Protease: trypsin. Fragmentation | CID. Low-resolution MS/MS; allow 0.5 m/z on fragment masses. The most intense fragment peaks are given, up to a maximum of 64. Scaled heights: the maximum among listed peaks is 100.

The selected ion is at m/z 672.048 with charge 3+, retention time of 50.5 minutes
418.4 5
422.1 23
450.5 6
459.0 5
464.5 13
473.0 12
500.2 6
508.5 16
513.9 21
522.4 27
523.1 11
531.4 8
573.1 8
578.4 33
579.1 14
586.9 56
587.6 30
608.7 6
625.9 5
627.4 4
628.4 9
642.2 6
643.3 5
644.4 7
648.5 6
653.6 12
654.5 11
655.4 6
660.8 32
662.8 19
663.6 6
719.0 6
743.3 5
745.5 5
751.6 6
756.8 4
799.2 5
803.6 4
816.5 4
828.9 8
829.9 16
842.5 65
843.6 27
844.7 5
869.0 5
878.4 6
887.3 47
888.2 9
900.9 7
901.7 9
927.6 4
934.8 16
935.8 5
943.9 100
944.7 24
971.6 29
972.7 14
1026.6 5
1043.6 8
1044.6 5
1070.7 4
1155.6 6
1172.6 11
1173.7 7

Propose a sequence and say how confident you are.
KIDRPGNYVEPTIITGLK
Match confidence: confident, 99%
Runners-up: none close

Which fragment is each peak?
y17++ at 943.9, y8 at 842.5, b10++ at 586.9, y16++ at 887.3, y9 at 971.6, b9++ at 522.4, y8 isotope at 843.6, y8++ at 422.1, y15++ at 829.9, b17++ or y17-H2O++ at 934.8, y9 isotope at 972.7, b8++ at 473.0, b10 at 1172.6, y5 at 531.4, b9 at 1043.6, y6 at 644.4, b10 isotope at 1173.7, y14++ at 751.6, y4 at 418.4, b9 isotope at 1044.6, y7 at 745.5, b14++ at 799.2, y10 at 1070.7, b8-NH3 at 927.6

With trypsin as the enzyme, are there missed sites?
1 skipped, after K1.